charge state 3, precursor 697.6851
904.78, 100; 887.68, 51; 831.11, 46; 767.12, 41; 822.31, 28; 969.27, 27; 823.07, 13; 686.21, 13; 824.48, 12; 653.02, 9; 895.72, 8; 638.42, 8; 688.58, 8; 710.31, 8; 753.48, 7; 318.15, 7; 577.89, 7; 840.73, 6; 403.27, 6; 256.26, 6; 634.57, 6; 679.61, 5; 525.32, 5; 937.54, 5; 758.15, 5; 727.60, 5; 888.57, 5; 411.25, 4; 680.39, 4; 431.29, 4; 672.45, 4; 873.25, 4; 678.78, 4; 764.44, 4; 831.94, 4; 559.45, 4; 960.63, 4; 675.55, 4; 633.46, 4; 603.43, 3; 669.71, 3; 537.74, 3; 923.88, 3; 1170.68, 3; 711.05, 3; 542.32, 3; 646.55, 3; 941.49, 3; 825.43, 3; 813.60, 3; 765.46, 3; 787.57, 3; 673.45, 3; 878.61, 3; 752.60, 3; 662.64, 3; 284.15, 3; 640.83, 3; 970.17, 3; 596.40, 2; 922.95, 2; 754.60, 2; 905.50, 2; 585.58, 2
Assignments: 411.25 is y3+ +PER[Label:13C(6)15N(4)]; 525.32 is y4+ +N; 638.42 is y5+ +L; 753.48 is y6+ +D; 824.48 is y7+ +A; 937.54 is y8+ +L; 653.02 is y11++ +TEH; 710.31 is y12++ +D; 767.12 is y13++ +L; 831.11 is y14++ +Q; 887.68 is y15++ +L; 969.27 is y16++ +Y; 318.15 is b3+ +GPY; 431.29 is b4+ +L; 559.45 is b5+ +Q; 672.45 is b6+ +L; 787.57 is b7+ +D; 577.89 is b10++ +TEH; 634.57 is b11++ +L; 727.60 is b13++ +AD; 542.32 is b5-NH3+; 822.31 is y14-H2O++ or y14-NH3++; 754.60 is y6+ M+1; 825.43 is y7+ M+1
Assignment: GPYLQLDTEHLADLNPER[Label:13C(6)15N(4)]
Confidence: firm
Also possible: n/a
PTMs: a heavy SILAC label on R18
Theoretical neutral mass: 2090.0308 Da
Precursor mass error: +1.3 ppm
Explained intensity: 53%
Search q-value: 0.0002
Measured neutral mass: 2090.033 Da

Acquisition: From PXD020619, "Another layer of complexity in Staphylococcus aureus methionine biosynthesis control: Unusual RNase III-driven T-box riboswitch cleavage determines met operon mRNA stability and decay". The sample was prepared from Staphylococcus aureus subsp. aureus str. Newman. Peptides were generated by digestion with trypsin. Peptides were fragmented with CID. Expect fragment mass errors of up to 0.5 m/z.